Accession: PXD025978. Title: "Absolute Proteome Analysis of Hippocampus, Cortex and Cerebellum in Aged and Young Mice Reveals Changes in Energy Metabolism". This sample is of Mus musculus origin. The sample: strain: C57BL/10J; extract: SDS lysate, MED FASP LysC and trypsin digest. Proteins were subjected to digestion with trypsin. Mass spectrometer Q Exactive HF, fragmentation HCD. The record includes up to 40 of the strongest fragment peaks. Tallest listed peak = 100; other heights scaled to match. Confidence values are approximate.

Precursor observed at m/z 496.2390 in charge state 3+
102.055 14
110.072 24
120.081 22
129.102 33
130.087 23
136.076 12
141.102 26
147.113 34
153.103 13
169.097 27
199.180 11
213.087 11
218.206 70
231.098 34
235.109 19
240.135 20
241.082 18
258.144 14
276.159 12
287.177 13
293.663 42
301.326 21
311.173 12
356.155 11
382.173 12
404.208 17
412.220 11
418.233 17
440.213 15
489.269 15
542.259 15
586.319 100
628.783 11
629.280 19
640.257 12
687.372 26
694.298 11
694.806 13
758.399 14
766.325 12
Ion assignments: {"y1": 147.113, "y2": 276.159, "y4": 418.233, "y5": 489.269, "y6": 586.319, "y6²⁺": 293.663, "y7": 687.372, "y8": 758.399, "y1-H2O": 129.102, "y1-NH3": 130.087, "y2-H2O": 258.144, "b2-H2O": 241.082, "b7-H2O": 640.257, "a1": 102.055, "a2": 231.098, "internal-PA-CO": 141.102, "internal-PA": 169.097, "internal-PAA": 240.135, "internal-PAAA": 311.173, "internal-PAAAE": 440.213}
Candidate: EEPASGSAATPAAAEK
Reliability: good
PTMs: none
Calculated mass: 1485.6947 Da
Precursor mass error: +0.3 ppm
Share of listed intensity explained: 59%
Backbone bonds with an ion: 7 of 15
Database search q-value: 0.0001
Protein match: Myristoylated alanine-rich C-kinase substrate (Marcks, P26645)
Location: 70-85
Observed mass: 1485.695 Da